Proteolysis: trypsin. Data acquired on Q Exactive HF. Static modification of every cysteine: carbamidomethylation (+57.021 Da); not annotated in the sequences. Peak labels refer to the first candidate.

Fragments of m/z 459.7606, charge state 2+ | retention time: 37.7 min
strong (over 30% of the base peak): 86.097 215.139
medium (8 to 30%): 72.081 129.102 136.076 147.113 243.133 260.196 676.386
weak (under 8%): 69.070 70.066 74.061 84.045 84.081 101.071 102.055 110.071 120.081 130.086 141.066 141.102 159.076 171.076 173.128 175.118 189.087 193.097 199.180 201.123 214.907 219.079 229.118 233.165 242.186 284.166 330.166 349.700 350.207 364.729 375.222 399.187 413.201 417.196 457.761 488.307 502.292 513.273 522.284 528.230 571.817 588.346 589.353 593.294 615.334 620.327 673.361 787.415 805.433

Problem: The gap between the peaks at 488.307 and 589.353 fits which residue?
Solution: The match is threonine (T): gap 101.046, residue mass 101.048.

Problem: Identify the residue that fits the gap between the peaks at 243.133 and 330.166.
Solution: Taking the difference yields 87.033, in agreement with serine (S), residue mass 87.032.

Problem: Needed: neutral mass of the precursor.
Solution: The calculation (m/z − 1.00728) × 2 returns 917.507 Da.

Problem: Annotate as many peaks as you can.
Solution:
147.113,y1
260.196,y2
375.222,y3
488.307,y4
589.353,y5
676.386,y6
805.433,y7
243.133,b2
330.166,b3
129.102,y1-H2O
130.086,y1-NH3
242.186,y2-H2O
787.415,y7-H2O
413.201,b4-H2O
215.139,a2
171.076,ST-H2O internal
189.087,ST internal
201.123,ID-CO internal
229.118,ID internal
417.196,STID internal
74.061,imm T
84.045,imm E-H2O
84.081,imm K-NH3
86.097,imm L/I
102.055,imm E

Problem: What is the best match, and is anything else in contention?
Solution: IESTIDLK (prob. 0.99)

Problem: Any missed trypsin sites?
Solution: None.

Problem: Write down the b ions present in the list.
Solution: b2 and b3.

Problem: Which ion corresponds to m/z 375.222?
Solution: Identity of m/z 375.222: y3 - the last 3 residues (DLK), charge 1+.

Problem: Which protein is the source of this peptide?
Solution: Serpin domain-containing protein (A0A7M7IUW1), residues 297 to 304 (not unique: other genes encoding it, 17).